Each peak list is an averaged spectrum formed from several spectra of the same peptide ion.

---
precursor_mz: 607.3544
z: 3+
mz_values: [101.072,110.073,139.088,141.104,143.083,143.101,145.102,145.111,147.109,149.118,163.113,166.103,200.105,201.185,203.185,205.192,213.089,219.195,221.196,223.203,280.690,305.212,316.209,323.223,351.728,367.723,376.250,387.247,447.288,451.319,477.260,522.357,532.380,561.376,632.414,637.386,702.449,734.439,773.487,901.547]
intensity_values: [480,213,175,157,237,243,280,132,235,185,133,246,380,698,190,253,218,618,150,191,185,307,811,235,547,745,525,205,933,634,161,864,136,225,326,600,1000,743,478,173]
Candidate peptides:
  [+304.2054]-AAIAAAQANPN[+0.9840]AK[+304.2054] [secure, 99%]
Mods: an iTRAQ 8-plex tag on the N-terminus, deamidation on N11 and an iTRAQ 8-plex tag on K13
Elemental formula: C65[13C]14H134N22[15N]2O24
Calculated monoisotopic mass: 1819.0413 Da
Share of listed intensity explained: 55%
Backbone bonds with an ion: 9 of 12
Protein: Fumarate reductase flavoprotein subunit (frdA, P00363)
Position in protein: 20-32
Annotation: 451.32 = y1, 522.36 = y2, 637.39 = y3, 734.44 = y4, 367.72 = y4^2, 376.25 = b1, 447.29 = b2, 702.45 = b5, 773.49 = b6, 901.55 = b7, 532.38 = a3, 143.08 = internal-AA, 200.11 = internal-AQ, 213.09 = internal-PN[+0.9840], 101.07 = immonium Q, 305.21 = cleaved tag

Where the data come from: The sample was obtained from Escherichia coli. The fragmentation method was HCD.